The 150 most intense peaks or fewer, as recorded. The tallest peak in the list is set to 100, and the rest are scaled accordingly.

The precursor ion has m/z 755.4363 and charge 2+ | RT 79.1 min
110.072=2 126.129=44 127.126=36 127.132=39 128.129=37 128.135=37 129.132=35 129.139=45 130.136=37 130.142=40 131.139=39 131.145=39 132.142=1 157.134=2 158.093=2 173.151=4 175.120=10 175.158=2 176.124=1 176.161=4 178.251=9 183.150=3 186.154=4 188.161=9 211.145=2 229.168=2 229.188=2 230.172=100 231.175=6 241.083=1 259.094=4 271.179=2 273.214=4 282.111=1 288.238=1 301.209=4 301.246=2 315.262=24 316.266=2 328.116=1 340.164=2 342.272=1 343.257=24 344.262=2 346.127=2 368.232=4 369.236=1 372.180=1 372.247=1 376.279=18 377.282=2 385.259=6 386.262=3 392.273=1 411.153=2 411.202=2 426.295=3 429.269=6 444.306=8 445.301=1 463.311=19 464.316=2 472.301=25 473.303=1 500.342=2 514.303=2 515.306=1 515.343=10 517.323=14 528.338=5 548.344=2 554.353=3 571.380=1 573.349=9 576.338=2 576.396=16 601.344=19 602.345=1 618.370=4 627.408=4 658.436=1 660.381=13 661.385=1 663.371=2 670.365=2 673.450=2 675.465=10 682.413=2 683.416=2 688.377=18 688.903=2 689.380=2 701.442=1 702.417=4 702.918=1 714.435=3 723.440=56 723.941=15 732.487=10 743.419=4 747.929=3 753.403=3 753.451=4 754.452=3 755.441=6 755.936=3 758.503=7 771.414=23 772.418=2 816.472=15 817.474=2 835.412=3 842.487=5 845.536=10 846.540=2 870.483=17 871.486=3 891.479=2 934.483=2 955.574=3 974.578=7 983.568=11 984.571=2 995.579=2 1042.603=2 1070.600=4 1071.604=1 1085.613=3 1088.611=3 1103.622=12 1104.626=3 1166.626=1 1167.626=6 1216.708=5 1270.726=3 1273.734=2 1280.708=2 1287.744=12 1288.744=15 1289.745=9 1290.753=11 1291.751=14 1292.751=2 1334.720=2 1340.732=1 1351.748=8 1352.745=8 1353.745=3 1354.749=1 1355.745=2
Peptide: (+229.16)-IEESM(+15.99)VLSK(+229.16) (confidence 0.99)
Molecular formula: C60[13C]8H118N12[15N]2O21S; Calculated mass: 1508.8526 Da; Mass error: +3.6 ppm; Share of listed intensity explained: 73%; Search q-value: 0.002; From protein: Fatty acid biosynthesis transcriptional regulator (Dhaf_3822, B8FRS8); Protein positions: 93-101; Taxon: Desulfitobacterium hafniense; Precursor neutral mass: 1508.858 Da; Order not shown by the fragments: none
Peak annotations:
376.279	y1
463.311	y2
576.396	y3
675.465	y4
1167.626	y8
343.257	b1
472.301	b2
601.344	b3
688.377	b4
835.412	b5
934.483	b6
445.301	y2-18
658.436	y4-17
758.503	y5-64
845.536	y6-64
974.578	y7-64
1103.622	y8-64
670.365	b4-18
771.414	b5-64
870.483	b6-64
983.568	b7-64
1070.600	b8-64
315.262	a1
444.306	a2
573.349	a3
660.381	a4
723.440	prec-64^2
755.441	prec^2
328.116	internal EES-18
346.127	internal EES
230.172	cleaved tag
126.129	tag reporter
127.126	tag reporter
127.132	tag reporter
128.129	tag reporter
128.135	tag reporter
129.132	tag reporter
129.139	tag reporter
130.136	tag reporter
130.142	tag reporter
131.139	tag reporter
131.145	tag reporter
132.142	tag reporter M+1
231.175	cleaved tag M+1
316.266	a1 M+1
344.262	b1 M+1
377.282	y1 M+1
464.316	y2 M+1
473.303	b2 M+1
602.345	b3 M+1
661.385	a4 M+1
689.380	b4 M+1
723.941	prec-64^2 M+1
755.936	prec^2 M+1
772.418	b5-64 M+1
846.540	y6-64 M+1
871.486	b6-64 M+1
984.571	b7-64 M+1
1071.604	b8-64 M+1
1104.626	y8-64 M+1

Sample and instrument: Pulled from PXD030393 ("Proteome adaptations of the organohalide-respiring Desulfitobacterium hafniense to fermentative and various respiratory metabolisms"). The sample derives from Desulfitobacterium hafniense DCB-2. Conditions of this sample: strain: DCB-2; material: cells; extract: OFF-Gel peptide fraction; fraction: 02. The proteins had been digested by trypsin. Instrument and fragmentation method: Orbitrap Fusion Lumos, HCD.